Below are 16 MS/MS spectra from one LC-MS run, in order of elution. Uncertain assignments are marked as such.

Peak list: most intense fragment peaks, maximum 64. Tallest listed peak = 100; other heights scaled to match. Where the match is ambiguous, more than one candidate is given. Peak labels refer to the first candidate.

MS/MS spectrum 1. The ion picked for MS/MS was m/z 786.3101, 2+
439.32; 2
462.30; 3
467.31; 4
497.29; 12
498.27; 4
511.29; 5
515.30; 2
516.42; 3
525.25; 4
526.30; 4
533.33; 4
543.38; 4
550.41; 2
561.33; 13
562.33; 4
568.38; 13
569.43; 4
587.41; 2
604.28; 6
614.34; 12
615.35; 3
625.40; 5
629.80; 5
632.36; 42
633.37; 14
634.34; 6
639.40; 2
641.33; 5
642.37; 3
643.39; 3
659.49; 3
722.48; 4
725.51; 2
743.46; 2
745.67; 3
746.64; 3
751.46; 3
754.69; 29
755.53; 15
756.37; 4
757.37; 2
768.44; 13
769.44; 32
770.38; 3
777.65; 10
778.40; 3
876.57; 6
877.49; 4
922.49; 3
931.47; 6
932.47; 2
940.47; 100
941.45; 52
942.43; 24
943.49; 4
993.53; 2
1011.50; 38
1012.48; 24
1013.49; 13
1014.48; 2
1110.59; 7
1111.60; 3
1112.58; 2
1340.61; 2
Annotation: 641.33 = y5 | 756.37 = y6 +D | 940.47 = y8 +PS | 1011.50 = y9 +A | 1110.59 = y10 +V | 462.30 = b5 | 561.33 = b6 +V | 632.36 = b7 +A | 931.47 = b10 +PSD | 1340.61 = b13 +MM(diox)D | 922.49 = y8-H2O | 993.53 = y9-H2O | 497.29 = y9-H2O²⁺ | 543.38 = b6-H2O | 614.34 = b7-H2O | 533.33 = a6 | 777.65 = parent-H2O²⁺ | 562.33 = b6+i | 615.35 = b7-H2O+i | 633.37 = b7+i | 642.37 = y5+i | 757.37 = y6+i | 932.47 = b10+i | 941.45 = y8+i | 1012.48 = y9+i | 1111.60 = y10+i
Leading candidate: AGADM(ox)VAPSDMM(diox)DGR (50%); alternatively AGADM(ox)VAPSDM(diox)MDGR (40%)
These differ only in where the modification sits.

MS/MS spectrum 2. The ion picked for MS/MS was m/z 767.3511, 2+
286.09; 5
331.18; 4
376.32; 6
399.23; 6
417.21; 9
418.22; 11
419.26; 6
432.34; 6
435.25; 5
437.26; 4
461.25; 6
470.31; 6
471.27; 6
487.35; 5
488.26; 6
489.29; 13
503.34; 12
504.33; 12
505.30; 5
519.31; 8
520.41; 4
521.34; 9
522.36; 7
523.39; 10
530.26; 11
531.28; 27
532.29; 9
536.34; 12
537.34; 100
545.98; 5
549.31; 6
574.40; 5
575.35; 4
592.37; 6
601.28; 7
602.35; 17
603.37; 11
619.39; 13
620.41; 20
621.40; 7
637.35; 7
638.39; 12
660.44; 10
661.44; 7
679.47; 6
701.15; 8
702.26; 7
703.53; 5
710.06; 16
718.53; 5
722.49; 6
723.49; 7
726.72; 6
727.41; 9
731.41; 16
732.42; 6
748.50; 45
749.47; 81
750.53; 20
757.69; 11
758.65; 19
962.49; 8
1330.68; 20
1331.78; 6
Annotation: 376.32 = y4 | 489.29 = y5 +I | 620.41 = y6 +M | 962.49 = y9 +NNN | 545.98 = y10²⁺ +K | 660.44 = y12²⁺ +ND | 710.06 = y13²⁺ +V | 523.39 = b9²⁺ | 1330.68 = b12 +IGN(deam) | 602.35 = y6-H2O | 758.65 = parent-H2O²⁺ | 621.40 = y6+i | 1331.78 = b12+i
Leading candidate: DVNDKNNNMIGN(deam)GK (85%); alternatively DVNDKNNN(deam)MIGNGK (5%)
These differ only in where the modification sits.
Elemental formula: C60H100N20O25S

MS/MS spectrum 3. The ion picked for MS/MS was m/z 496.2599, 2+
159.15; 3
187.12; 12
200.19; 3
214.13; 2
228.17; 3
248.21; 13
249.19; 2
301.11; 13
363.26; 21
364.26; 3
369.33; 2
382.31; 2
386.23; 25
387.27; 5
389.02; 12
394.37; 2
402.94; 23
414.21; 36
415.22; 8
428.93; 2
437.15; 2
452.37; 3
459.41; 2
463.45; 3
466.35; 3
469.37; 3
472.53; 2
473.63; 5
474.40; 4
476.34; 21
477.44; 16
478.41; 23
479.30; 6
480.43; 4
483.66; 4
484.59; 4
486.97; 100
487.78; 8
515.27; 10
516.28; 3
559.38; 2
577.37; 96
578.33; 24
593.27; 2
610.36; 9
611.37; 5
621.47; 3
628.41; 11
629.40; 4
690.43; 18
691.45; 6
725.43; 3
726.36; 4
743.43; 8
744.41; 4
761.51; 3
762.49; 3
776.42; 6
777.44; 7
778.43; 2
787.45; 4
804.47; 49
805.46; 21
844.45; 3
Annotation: 248.21 = y2 +TK | 363.26 = y3 +D | 476.34 = y4 +I | 577.37 = y5 +T | 690.43 = y6 +I | 804.47 = y7 +N | 402.94 = y7²⁺ | 187.12 = b2 +GE | 301.11 = b3 +N | 414.21 = b4 +I | 515.27 = b5 +T | 628.41 = b6 +I | 743.43 = b7 +D | 844.45 = b8 +T | 559.38 = y5-H2O | 787.45 = y7-NH3 | 610.36 = b6-H2O | 725.43 = b7-H2O | 726.36 = b7-NH3 | 159.15 = a2 | 386.23 = a4 | 486.97 = parent-H2O²⁺ | 364.26 = y3+i | 415.22 = b4+i | 516.28 = b5+i | 578.33 = y5+i | 629.40 = b6+i | 691.45 = y6+i | 744.41 = b7+i | 805.46 = y7+i
Leading candidate: GENITIDTK selected as M+1 (99%)
Elemental formula: C41H71N11O17

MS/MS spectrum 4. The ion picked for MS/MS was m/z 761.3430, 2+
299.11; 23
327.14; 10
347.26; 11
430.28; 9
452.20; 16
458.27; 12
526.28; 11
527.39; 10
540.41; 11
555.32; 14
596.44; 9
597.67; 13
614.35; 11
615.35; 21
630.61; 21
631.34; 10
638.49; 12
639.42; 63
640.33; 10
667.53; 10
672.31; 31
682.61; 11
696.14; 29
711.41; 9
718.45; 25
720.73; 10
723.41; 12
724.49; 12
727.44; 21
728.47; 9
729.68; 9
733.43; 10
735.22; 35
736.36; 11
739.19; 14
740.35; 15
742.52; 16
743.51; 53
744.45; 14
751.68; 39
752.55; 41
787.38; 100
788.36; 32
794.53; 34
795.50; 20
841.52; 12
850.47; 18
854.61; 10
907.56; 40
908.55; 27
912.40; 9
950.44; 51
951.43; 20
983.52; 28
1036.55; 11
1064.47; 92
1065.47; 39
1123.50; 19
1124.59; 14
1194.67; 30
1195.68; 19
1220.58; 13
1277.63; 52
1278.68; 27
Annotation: 452.20 = y3 +YNR | 615.35 = y4 +Y | 672.31 = y5 +G | 787.38 = y6 +N(deam) | 950.44 = y7 +Y | 1064.47 = y8 +N | 1220.58 = y10 +GV | 1277.63 = y11 +G | 639.42 = y11²⁺ | 696.14 = y12²⁺ +I | 458.27 = b5 | 850.47 = b8 +NYN(deam) | 907.56 = b9 +G | 555.32 = b6-NH3 | 718.45 = b7-NH3 | 430.28 = a5 | 752.55 = parent-H2O²⁺ | 788.36 = y6+i | 908.55 = b9+i | 951.43 = y7+i | 1065.47 = y8+i | 1278.68 = y11+i
Leading candidate: MIGGVNYN(deam)GYYNR (99%)
Elemental formula: C67H96N18O21S

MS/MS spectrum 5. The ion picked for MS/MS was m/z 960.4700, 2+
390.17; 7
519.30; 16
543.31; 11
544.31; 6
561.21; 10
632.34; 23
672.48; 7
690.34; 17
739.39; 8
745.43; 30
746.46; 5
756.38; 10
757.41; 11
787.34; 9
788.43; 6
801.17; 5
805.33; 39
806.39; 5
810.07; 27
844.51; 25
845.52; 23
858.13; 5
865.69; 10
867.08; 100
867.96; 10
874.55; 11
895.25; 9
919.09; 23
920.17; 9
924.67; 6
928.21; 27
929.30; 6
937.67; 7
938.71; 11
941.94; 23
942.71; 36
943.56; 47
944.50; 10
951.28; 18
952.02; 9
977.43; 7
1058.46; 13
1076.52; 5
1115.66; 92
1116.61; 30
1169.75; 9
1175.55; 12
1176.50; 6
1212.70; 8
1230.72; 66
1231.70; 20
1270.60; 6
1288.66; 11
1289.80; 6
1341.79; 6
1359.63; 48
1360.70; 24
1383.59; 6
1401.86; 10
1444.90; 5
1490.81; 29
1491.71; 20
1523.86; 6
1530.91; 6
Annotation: 390.17 = y3 +NTR | 519.30 = y4 +E | 632.34 = y5 +L | 745.43 = y6 +L | 844.51 = y7 +V | 943.56 = y8 +V | 1115.66 = y10 +GD | 1230.72 = y11 +N(deam) | 1359.63 = y12 +E | 1490.81 = y13 +M | 810.07 = y14²⁺ +K | 874.55 = y15²⁺ +E | 561.21 = b5 | 690.34 = b6 +E | 805.33 = b7 +N(deam) | 977.43 = b9 +GD | 1076.52 = b10 +V | 1175.55 = b11 +V | 1288.66 = b12 +L | 1401.86 = b13 +L | 1530.91 = b14 +E | 1212.70 = y11-H2O | 1341.79 = y12-H2O | 543.31 = b5-H2O | 787.34 = b7-H2O | 1270.60 = b12-H2O | 1383.59 = b13-H2O | 1058.46 = b10-H2O or y9 | 746.46 = y6+i | 806.39 = b7+i | 944.50 = y8+i | 1116.61 = y10+i | 1176.50 = b11+i | 1231.70 = y11+i | 1289.80 = b12+i | 1360.70 = y12+i | 1491.71 = y13+i
Leading candidate: ATEKMEN(deam)GDVVLLENTR (99%)
Elemental formula: C79H134N22O31S

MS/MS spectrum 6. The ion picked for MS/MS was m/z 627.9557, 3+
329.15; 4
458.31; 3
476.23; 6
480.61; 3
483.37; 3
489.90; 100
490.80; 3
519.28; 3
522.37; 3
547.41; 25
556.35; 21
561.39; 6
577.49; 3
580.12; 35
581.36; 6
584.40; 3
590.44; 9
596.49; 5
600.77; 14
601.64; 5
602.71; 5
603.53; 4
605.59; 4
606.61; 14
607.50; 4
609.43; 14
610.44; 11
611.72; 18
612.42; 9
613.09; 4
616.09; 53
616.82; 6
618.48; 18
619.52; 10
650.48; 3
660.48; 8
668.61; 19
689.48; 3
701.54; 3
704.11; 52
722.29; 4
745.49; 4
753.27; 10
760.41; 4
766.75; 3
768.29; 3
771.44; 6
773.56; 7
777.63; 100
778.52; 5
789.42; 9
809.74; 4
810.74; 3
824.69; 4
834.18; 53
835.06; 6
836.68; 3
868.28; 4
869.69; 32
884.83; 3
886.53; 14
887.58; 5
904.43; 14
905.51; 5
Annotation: 753.27 = y6 | 489.90 = y8²⁺ +PK | 611.72 = y10²⁺ +ED | 668.61 = y11²⁺ +L | 704.11 = y12²⁺ +A | 777.63 = y13²⁺ +M(ox) | 834.18 = y14²⁺ +L | 869.69 = y15²⁺ +A | 580.12 = y15³⁺ | 329.15 = b4 | 476.23 = b5 +M(ox) | 660.48 = b7 +AL | 789.42 = b8 +E | 904.43 = b9 +D | 886.53 = b9-H2O | 547.41 = y9²⁺ or b6 | 556.35 = b11-H2O²⁺ or y14³⁺ | 887.58 = b9-H2O+i | 905.51 = b9+i
Leading candidate: GSALM(ox)ALEDPKSEW(diox)GDK (80%); alternatively something else (20%)

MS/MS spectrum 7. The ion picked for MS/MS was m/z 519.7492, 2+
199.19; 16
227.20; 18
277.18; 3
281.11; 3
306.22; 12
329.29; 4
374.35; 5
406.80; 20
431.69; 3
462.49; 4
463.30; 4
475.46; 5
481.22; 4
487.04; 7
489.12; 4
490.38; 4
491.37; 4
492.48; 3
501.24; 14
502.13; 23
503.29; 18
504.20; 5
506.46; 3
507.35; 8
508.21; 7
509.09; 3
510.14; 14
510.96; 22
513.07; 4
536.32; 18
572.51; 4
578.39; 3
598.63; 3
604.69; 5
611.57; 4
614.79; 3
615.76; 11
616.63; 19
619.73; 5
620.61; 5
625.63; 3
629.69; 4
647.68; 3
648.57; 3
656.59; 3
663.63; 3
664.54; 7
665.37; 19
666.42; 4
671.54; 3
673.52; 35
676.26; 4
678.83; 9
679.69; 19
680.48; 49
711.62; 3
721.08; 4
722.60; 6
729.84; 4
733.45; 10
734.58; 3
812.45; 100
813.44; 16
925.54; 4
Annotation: 306.22 = y2 +MR | 536.32 = y4 +N(deam)D | 665.37 = y5 +E | 812.45 = y6 +F | 406.80 = y6²⁺ | 925.54 = y7 +L | 463.30 = y7²⁺ | 227.20 = b2 +LL | 374.35 = b3 +F | 733.45 = b6 +EN(deam)D | 199.19 = a2 | 510.96 = parent-H2O²⁺ | 666.42 = y5+i | 734.58 = b6+i | 813.44 = y6+i
Leading candidate: LLFEN(deam)DMR (95%)
Elemental formula: C45H71N11O15S

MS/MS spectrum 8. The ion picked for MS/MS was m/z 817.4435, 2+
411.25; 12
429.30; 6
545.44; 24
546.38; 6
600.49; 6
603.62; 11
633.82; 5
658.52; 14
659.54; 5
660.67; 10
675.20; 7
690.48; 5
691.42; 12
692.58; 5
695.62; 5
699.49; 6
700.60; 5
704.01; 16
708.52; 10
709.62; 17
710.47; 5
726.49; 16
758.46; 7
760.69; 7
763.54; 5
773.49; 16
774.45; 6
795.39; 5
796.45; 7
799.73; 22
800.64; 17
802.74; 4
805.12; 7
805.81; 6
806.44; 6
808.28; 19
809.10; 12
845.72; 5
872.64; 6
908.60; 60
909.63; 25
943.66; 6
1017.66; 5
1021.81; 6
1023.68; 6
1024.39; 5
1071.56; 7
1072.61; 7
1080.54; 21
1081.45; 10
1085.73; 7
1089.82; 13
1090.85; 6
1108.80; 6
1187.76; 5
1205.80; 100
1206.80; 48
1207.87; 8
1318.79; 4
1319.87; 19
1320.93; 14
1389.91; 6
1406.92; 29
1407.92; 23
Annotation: 545.44 = y5 | 658.52 = y6 +I | 908.60 = y8 +SY | 1021.81 = y9 +I | 1108.80 = y10 +S | 1205.80 = y11 +P | 603.62 = y11²⁺ | 1319.87 = y12 +N | 660.67 = y12²⁺ | 1406.92 = y13 +S | 704.01 = y13²⁺ | 760.69 = y14²⁺ +I | 429.30 = b4 | 726.49 = b7 +PSI | 1389.91 = y13-NH3 | 708.52 = b7-H2O | 796.45 = b8-NH3 | 1071.56 = b10-H2O | 411.25 = b4-H2O or y7²⁺ | 546.38 = y5+i | 659.54 = y6+i | 909.63 = y8+i | 1206.80 = y11+i | 1320.93 = y12+i | 1407.92 = y13+i
Leading candidate: NISNPSISYIN(deam)GIIK (90%)
Elemental formula: C73H120N18O24

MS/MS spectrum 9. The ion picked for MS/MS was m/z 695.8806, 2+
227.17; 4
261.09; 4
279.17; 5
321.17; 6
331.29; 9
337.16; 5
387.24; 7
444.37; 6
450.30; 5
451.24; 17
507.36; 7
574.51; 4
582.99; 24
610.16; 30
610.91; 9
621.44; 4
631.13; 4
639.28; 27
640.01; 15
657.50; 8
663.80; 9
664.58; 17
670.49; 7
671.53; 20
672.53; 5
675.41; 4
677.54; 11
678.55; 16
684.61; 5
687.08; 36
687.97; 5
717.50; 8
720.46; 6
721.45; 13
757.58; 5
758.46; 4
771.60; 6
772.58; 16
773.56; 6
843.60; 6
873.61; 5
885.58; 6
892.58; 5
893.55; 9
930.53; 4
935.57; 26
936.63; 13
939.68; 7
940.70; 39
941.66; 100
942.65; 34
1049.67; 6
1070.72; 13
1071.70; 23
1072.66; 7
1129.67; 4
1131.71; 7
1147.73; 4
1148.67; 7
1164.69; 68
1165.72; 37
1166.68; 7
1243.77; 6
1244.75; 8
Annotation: 331.29 = y3 +ALK | 444.37 = y4 +I | 657.50 = y6 +NV | 772.58 = y7 +D | 935.57 = y8 +Y | 1049.67 = y9 +N | 1164.69 = y10 +N(deam) | 582.99 = y10²⁺ | 227.17 = b2 +LL | 1131.71 = b10 | 1244.75 = b11 +L | 1147.73 = y10-NH3 | 717.50 = b6-NH3 | 930.53 = b8-NH3 | 687.08 = parent-H2O²⁺ | 773.56 = y7+i | 936.63 = y8+i | 1165.72 = y10+i
Leading candidate: LLN(deam)NYDNVIALK (80%); alternatively LLNN(deam)YDNVIALK (15%)
These differ only in where the modification sits.

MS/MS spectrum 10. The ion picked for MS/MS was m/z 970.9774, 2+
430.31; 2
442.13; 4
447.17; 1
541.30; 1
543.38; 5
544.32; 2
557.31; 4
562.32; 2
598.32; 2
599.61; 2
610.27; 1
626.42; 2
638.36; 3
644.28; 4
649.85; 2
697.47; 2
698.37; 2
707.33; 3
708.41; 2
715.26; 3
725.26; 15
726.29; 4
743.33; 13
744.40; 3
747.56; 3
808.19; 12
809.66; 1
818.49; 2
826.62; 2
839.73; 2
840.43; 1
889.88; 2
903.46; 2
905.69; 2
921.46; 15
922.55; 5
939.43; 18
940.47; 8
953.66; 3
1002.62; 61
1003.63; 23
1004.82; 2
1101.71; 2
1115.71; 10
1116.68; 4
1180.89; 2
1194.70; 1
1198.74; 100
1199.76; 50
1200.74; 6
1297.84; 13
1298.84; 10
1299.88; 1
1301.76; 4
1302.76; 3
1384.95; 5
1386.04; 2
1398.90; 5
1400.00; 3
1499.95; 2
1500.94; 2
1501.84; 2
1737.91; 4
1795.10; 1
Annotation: 747.56 = y7 | 818.49 = y8 +A | 905.69 = y9 +S | 1002.62 = y10 +P | 1198.74 = y12 +PV | 1297.84 = y13 +V | 1384.95 = y14 +S | 1499.95 = y15 +N(deam) | 808.19 = y16²⁺ +D | 442.13 = b3 +YYD | 557.31 = b4 +N(deam) | 644.28 = b5 +S | 743.33 = b6 +V | 840.43 = b7 +P | 939.43 = b8 +V | 1737.91 = b16 | 725.26 = b6-H2O | 921.46 = b8-H2O | 715.26 = a6 | 744.40 = b6+i | 940.47 = b8+i | 1003.63 = y10+i | 1199.76 = y12+i | 1298.84 = y13+i | 1386.04 = y14+i | 1500.94 = y15+i
Leading candidate: YYDN(deam)SVPVPSATTDLLGK (98%)
Elemental formula: C87H133N19O31

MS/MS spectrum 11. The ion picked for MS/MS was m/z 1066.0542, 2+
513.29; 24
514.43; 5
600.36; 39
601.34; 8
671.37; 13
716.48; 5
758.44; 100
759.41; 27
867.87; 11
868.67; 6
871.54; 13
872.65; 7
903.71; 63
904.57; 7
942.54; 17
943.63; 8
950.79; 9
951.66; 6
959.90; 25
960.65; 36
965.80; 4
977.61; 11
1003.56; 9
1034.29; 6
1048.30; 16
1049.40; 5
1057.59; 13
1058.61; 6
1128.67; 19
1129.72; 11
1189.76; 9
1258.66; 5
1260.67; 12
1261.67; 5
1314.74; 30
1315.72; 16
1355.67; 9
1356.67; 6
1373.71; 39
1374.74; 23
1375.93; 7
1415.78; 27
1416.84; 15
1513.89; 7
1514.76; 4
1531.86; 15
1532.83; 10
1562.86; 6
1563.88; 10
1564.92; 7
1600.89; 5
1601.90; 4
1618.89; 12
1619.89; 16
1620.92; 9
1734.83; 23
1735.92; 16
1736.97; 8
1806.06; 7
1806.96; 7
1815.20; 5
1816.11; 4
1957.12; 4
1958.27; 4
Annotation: 513.29 = y5 | 600.36 = y6 +S | 671.37 = y7 +A | 758.44 = y8 +S | 871.54 = y9 +I | 942.54 = y10 +A | 1128.67 = y12 +AD | 1314.74 = y14 +GE | 1415.78 = y15 +T | 1562.86 = y16 +F | 1619.89 = y17 +G | 1734.83 = y18 +N(deam) | 867.87 = y18²⁺ | 903.71 = y19²⁺ +A | 959.90 = y20²⁺ +I | 716.48 = b7 | 1003.56 = b10 +TGE | 1260.67 = b13 +ADA | 1373.71 = b14 +I | 1531.86 = b16 +SA | 1618.89 = b17 +S | 1957.12 = b21 | 1355.67 = b14-H2O | 1513.89 = b16-H2O | 1600.89 = b17-H2O | 514.43 = y5+i | 601.34 = y6+i | 759.41 = y8+i | 872.65 = y9+i | 943.63 = y10+i | 1129.72 = y12+i | 1261.67 = b13+i | 1315.72 = y14+i | 1374.74 = b14+i | 1416.84 = y15+i | 1532.83 = b16+i | 1620.92 = y17+i | 1735.92 = y18+i | 1958.27 = b21+i
Leading candidate: VIIAN(deam)GFTGEADAISASPVAAR (90%)
Elemental formula: C93H151N25O32

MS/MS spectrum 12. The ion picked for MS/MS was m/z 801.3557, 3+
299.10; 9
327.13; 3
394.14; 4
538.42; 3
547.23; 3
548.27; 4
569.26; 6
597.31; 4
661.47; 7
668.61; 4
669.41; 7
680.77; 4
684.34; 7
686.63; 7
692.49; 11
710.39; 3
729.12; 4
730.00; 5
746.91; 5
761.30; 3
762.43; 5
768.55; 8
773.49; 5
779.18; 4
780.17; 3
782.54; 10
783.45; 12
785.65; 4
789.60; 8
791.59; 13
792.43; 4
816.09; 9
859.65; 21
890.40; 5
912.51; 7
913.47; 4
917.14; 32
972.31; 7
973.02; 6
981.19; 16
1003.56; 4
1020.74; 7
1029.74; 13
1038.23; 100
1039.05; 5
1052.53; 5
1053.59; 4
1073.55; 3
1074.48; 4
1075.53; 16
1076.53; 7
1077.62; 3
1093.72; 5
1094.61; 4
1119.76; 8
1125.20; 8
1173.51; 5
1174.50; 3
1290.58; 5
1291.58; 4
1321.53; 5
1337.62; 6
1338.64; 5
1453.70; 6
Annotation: 816.09 = y13²⁺ | 859.65 = y14²⁺ +S | 917.14 = y15²⁺ +D | 981.19 = y16²⁺ +Q | 1038.23 = y17²⁺ +N | 692.49 = y17³⁺ | 327.13 = b2 +YY | 569.26 = b4 +NQ | 684.34 = b5 +D | 299.10 = a2
Leading candidate: YYNQDSPEISDYEYDKLMK selected as M+1 (90%)
Elemental formula: C107H153N23O38S

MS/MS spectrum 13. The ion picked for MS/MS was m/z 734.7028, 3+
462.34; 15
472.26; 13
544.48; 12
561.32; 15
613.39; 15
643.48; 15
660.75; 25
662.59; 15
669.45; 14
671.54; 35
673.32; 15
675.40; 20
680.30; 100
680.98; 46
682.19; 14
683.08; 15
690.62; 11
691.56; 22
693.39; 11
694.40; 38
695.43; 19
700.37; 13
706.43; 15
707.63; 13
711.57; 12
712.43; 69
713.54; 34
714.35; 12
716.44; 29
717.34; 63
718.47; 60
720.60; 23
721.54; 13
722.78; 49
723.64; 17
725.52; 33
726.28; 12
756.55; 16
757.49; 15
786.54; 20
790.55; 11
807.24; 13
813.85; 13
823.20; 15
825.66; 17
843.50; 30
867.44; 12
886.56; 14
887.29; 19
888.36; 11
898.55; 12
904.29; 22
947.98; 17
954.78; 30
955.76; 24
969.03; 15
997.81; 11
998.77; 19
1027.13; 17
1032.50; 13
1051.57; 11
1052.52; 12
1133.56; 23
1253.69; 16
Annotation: 561.32 = y5 | 675.40 = y6 +N | 790.55 = y7 +D | 904.29 = y8 +N | 1032.50 = y10 +GA | 1133.56 = y11 +T | 680.30 = y13²⁺ +PE | 786.54 = y15²⁺ +VL | 843.50 = b8 | 613.39 = b6-H2O | 712.43 = b7-H2O | 713.54 = b7-H2O+i
Leading candidate: VSSPLFVLPETGANDNLN(deam)GEK (80%); alternatively something else (20%)

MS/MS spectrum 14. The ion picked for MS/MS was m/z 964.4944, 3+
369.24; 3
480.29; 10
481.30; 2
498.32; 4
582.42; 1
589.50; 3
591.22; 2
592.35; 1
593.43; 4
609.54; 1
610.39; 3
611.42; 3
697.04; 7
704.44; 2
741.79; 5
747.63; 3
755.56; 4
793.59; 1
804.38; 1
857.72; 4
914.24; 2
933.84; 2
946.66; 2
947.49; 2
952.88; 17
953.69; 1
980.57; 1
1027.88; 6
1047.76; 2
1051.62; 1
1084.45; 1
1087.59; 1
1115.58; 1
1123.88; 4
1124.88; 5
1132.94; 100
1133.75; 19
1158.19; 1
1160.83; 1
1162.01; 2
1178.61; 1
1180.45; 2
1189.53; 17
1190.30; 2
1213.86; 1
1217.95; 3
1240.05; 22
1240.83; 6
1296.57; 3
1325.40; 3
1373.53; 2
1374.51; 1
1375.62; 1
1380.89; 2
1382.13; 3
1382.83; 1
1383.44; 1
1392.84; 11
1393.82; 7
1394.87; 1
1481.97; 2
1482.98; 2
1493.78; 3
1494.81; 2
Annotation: 589.50 = y5 | 1392.84 = y12 | 697.04 = y12²⁺ | 1493.78 = y13 +T | 747.63 = y13²⁺ | 857.72 = y15²⁺ +GY | 1132.94 = y20²⁺ | 1189.53 = y21²⁺ +L | 1240.05 = y22²⁺ +T | 1325.40 = y24²⁺ +GI | 610.39 = b6-NH3 | 1047.76 = b10-H2O | 1481.97 = b14-H2O | 1393.82 = y12+i | 1482.98 = b14-H2O+i | 1494.81 = y13+i
Leading candidate: QNGITLPILN(deam)LGYTPDEAFEDSIKNK (85%); alternatively QN(deam)GITLPILNLGYTPDEAFEDSIKNK (10%)
These differ only in where the modification sits.
Elemental formula: C129H203N31O44

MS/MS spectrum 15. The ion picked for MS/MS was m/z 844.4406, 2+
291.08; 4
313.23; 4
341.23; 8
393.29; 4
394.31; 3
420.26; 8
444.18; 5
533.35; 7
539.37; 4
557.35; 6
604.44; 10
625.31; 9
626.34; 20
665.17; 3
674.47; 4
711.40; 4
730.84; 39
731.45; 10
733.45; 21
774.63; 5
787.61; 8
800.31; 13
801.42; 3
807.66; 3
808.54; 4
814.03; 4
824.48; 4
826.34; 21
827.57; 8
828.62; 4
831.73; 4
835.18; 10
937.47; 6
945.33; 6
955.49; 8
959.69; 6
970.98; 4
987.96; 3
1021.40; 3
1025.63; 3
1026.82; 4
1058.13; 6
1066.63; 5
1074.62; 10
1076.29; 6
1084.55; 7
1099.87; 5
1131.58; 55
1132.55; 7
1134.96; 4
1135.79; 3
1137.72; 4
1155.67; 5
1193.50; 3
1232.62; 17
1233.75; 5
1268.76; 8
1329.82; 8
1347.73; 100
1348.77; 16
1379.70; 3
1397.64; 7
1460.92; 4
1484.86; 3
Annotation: 291.08 = y3 +SGK | 420.26 = y4 +E | 533.35 = y5 +L | 604.44 = y6 +A | 733.45 = y7 +E | 959.69 = y9 +LI | 1074.62 = y10 +D | 1131.58 = y11 +G | 1232.62 = y12 +T | 1347.73 = y13 +N(deam) | 674.47 = y13²⁺ | 1460.92 = y14 +I | 730.84 = y14²⁺ | 787.61 = y15²⁺ +L | 341.23 = b4 | 557.35 = b6 +N(deam)T | 955.49 = b10 | 1084.55 = b11 +E | 1155.67 = b12 +A | 1268.76 = b13 +L | 1397.64 = b14 +E | 1484.86 = b15 +S | 539.37 = b6-H2O | 711.40 = b8-H2O | 824.48 = b9-H2O | 937.47 = b10-H2O | 1066.63 = b11-H2O | 1137.72 = b12-H2O | 1379.70 = b14-H2O | 313.23 = a4 | 1132.55 = y11+i | 1233.75 = y12+i | 1348.77 = y13+i
Leading candidate: GGLIN(deam)TGDLIEALESGK (98%)
Elemental formula: C72H122N18O28

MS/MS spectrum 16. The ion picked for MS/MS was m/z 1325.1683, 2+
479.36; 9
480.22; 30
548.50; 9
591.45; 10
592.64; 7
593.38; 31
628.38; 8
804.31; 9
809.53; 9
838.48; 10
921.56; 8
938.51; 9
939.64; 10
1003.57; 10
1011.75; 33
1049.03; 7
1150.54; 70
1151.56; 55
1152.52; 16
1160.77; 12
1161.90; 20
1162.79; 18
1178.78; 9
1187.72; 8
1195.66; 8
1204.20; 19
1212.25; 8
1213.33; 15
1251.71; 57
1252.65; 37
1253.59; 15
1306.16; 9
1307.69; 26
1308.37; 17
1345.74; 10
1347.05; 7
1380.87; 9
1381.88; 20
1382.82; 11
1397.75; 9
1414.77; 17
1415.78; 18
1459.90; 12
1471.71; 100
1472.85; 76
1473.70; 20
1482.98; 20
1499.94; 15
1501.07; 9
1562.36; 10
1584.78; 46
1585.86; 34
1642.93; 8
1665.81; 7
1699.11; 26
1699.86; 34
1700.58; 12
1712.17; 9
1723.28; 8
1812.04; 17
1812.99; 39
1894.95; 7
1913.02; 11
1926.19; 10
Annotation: 591.45 = y5 | 809.53 = y7 +AF | 938.51 = y8 +E | 1150.54 = y10 +PD | 1251.71 = y11 +T | 1414.77 = y12 +Y | 1471.71 = y13 +G | 1584.78 = y14 +L | 1699.11 = y15 +N | 1812.04 = y16 +L | 1011.75 = y18²⁺ +PI | 628.38 = b6 | 838.48 = b8 +PI | 1178.78 = b11 +LNL | 1499.94 = b14 +GYT | 1712.17 = b16 +PD | 921.56 = y8-NH3 | 1397.75 = y12-NH3 | 1160.77 = b11-H2O | 1161.90 = b11-NH3 | 1380.87 = b13-H2O | 1381.88 = b13-NH3 | 1482.98 = b14-NH3 | 1894.95 = b18-NH3 | 1151.56 = y10+i | 1162.79 = b11-NH3+i | 1252.65 = y11+i | 1382.82 = b13-NH3+i | 1415.78 = y12+i | 1472.85 = y13+i | 1501.07 = b14+i | 1585.86 = y14+i
Leading candidate: QN(deam)GITLPILNLGYTPDEAFEDSIK (75%); alternatively QNGITLPILN(deam)LGYTPDEAFEDSIK (10%); alternatively something else (15%)
These differ only in where the modification sits.

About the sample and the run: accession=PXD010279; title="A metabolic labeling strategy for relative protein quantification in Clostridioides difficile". Sampled organism(s): Clostridioides difficile 630. Cytosolic protein from sonicated cells, 14N sample mixed 1:1 with 15N heavy standard, SDS-PAGE with 10 gel slices, in-gel trypsin digestion, iRT peptides; nanoLC C18 80 min gradient, LTQ Orbitrap Velos Pro, top-20 DDA. Recorded for this sample: strain: 630Δerm; material: cells; extract: cytosolic protein fraction; medium: brain heart infusion (BHI) complex medium; time: late exponential phase; internal standard: 15N-labelled cells grown on 15N-CDCM. For digestion, trypsin was used. For these measurements the instrument was LTQ Orbitrap Velos and fragmentation was done by CID. Fragment m/z values are accurate only to about 0.5.